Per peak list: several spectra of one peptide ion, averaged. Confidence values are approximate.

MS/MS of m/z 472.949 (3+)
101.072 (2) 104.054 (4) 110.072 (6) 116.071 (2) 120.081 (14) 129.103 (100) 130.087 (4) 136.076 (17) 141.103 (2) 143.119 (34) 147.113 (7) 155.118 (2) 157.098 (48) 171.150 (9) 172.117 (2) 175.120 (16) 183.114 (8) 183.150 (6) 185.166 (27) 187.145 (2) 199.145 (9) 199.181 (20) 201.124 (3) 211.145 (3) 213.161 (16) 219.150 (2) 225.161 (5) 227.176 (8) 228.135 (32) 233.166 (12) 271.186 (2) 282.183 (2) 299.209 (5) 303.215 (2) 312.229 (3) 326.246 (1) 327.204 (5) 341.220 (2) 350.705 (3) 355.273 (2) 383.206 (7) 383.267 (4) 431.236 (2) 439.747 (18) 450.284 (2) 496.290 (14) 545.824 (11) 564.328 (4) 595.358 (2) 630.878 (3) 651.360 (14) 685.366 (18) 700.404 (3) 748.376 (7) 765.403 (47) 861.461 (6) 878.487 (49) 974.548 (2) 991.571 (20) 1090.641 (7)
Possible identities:
1. GVAVVIINSNFKR [high, 99%]
Modified residues: none | Molecular formula: C64H109N19O17 | Share of listed intensity explained: 78% | Bond coverage: 11 of 12
What each peak is:
120.081: Imm-F
129.103: a2
157.098: b2
171.150: VV-CO internal
175.120: y1
185.166: VI-CO internal
199.145: VV internal
199.181: II-CO internal
213.161: VI internal
227.176: II internal
228.135: b3
299.209: a4
303.215: y2
312.229: VVI internal
326.246: VII internal
327.204: b4
341.220: IIN internal
383.206: y6(2+)
383.267: AVVI internal
431.236: y7-NH3(2+)
439.747: y7(2+)
450.284: y3
496.290: y8(2+)
545.824: y9(2+)
564.328: y4
595.358: y10(2+)
630.878: y11(2+)
651.360: y5
748.376: y6-NH3
765.403: y6
861.461: y7-NH3
878.487: y7
974.548: y8-NH3
991.571: y8
1090.641: y9

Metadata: Species of origin: Escherichia coli. Precursors were fragmented using HCD.